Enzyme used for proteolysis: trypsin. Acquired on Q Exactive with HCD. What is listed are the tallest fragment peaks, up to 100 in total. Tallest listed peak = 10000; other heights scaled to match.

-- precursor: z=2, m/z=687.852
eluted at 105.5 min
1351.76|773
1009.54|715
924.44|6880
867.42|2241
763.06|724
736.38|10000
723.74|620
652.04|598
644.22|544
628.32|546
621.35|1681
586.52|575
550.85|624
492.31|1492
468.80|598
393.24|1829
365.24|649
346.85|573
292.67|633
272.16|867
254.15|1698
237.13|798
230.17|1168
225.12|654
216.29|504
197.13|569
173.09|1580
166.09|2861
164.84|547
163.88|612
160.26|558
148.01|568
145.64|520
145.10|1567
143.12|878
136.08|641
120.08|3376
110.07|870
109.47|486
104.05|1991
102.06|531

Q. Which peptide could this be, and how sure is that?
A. (tmt)-YVEDMGLTAF
Conf.: 99%
Other contenders: none

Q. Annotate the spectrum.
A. b4 = 736.38, b6 = 924.44, Imm-F = 120.08, y1 = 166.09, b5 = 867.42, Imm-M = 104.05, b1 = 393.24, internal-GLT-H2O = 254.15, b3 = 621.35, internal-TA = 173.09, internal-TA-CO = 145.10, b2 = 492.31, whole tag = 230.17, internal-GLT = 272.16, y2 = 237.13, a1 = 365.24, Imm-Y = 136.08, Imm-E = 102.06